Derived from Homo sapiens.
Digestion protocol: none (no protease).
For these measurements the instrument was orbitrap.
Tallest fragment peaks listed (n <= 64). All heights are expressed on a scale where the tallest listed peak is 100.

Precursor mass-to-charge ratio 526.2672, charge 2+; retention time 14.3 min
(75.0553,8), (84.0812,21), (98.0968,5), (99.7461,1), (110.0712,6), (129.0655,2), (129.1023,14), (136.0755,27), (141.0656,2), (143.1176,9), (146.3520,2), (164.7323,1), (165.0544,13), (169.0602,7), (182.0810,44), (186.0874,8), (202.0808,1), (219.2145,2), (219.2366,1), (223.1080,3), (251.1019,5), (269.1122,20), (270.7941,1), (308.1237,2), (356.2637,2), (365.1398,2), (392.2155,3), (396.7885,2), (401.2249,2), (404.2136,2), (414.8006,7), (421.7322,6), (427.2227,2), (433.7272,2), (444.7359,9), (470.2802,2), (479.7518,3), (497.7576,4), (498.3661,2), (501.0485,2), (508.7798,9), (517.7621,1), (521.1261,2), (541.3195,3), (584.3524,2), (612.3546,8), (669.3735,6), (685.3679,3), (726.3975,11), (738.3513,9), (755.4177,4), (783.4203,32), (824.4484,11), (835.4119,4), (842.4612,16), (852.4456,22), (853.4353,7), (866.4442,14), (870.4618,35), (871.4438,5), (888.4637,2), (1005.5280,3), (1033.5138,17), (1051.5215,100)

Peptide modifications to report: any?
No, nothing to report.

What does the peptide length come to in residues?
It contains 11 residues.

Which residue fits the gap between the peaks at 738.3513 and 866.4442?
The peaks are 128.0929 apart, matching lysine (K) with residue mass 128.0950.

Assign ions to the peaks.
84.0812: immonium K-NH3 | 129.0655: int AG | 136.0755: immonium Y | 169.0602: b(2)-NH3 | 182.0810: y(1) | 186.0874: b(2) | 202.0808: int GGS | 251.1019: y(2)-H2O | 269.1122: y(2) | 308.1237: y(3)-H2O | 365.1398: y(4)-H2O | 392.2155: b(9)++ | 427.2227: b(10)-NH3++ | 433.7272: y(9)++ | 470.2802: b(4) | 497.7576: y(10)++ | 541.3195: b(5) | 612.3546: b(6) | 669.3735: b(7) | 726.3975: b(8) | 738.3513: y(8) | 783.4203: b(9) | 842.4612: a(10) | 852.4456: b(10)-H2O | 853.4353: b(10)-NH3 | 866.4442: y(9) | 870.4618: b(10) | 1051.5215: prec

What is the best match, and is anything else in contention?
GQKRAAGGGSY
Confidence in the match: 99%

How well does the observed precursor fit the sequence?
Using the theoretical m/z of 526.2676, one obtains an error of -0.8 ppm.

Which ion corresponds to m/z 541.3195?
The ion b(5) accounts for m/z 541.3195: the first 5 residues (GQKRA), charge 1+.

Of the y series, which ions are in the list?
y1, y2, y8, y9 and y10.